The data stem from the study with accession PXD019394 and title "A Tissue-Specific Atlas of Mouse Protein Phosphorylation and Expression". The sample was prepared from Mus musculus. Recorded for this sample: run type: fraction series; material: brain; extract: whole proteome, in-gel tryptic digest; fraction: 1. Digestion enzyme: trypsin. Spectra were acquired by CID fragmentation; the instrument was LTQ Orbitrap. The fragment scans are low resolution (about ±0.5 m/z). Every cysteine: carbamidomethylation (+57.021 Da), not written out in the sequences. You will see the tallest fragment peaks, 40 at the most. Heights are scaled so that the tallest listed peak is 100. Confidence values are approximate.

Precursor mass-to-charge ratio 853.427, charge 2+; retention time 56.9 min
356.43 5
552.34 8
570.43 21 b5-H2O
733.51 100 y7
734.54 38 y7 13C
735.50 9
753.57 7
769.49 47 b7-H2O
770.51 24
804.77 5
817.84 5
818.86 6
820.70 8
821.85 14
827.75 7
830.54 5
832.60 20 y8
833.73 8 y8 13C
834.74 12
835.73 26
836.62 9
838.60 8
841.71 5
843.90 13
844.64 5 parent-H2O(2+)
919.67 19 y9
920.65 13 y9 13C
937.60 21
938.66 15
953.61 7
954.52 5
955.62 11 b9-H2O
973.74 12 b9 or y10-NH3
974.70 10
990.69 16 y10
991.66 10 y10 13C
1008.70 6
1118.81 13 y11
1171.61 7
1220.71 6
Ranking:
1) EPM[Oxidation]LTQASVPGDVFAK: fairly high
Modifications: oxidation on M3; Chemical formula: C75H120N18O25S; Bond coverage: 5 of 15; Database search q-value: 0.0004; Species: Mus musculus; Observed mass: 1704.839 Da; Order taken from the database: E1-T5, P10-K16